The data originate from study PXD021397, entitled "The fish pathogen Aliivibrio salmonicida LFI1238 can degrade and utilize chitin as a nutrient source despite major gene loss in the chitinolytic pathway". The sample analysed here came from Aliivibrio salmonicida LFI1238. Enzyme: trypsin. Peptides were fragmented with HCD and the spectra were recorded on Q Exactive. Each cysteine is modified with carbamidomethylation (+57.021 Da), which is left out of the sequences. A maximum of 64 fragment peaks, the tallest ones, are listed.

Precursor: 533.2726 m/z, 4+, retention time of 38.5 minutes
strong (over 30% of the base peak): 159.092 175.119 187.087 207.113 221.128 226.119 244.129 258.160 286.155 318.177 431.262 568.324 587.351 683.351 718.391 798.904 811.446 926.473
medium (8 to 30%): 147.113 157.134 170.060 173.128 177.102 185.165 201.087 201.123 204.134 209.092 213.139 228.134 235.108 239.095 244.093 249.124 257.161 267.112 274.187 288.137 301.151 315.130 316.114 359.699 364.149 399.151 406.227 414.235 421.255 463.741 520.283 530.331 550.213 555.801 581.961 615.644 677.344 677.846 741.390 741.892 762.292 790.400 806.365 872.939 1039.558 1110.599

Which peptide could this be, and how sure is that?
VWTFDKNEAIDKDFFVR
Confidence: secure, 99%
Alternative assignments: none

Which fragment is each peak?
159.092 is immonium W, 175.119 is y1, 201.087 is EA internal, 221.128 is TF-CO internal, 244.093 is NE internal, 244.129 is DK internal, 249.124 is TF internal, 257.161 is y2-NH3, 258.160 is a2, 274.187 is y2, 286.155 is b2, 315.130 is NEA internal, 406.227 is y6++, 421.255 is y3, 463.741 is y7++, 520.283 is y8++, 555.801 is y9++, 568.324 is y4, 581.961 is y14+++, 615.644 is y15+++, 677.344 is y11++, 677.846 is y11++ iso1, 683.351 is y5, 741.390 is y12++, 741.892 is y12++ iso1, 798.904 is y13++, 811.446 is y6, 926.473 is y7, 1039.558 is y8, 1110.599 is y9
Probable co-eluting peptide: AYEDAETVMGVINGK (3+), giving 147.113 is y1, 204.134 is y2, 235.108 is b2, 318.177 is y3, 364.149 is b3, 431.262 is y4, 530.331 is y5, 550.213 is b5, 587.351 is y6, 718.391 is y7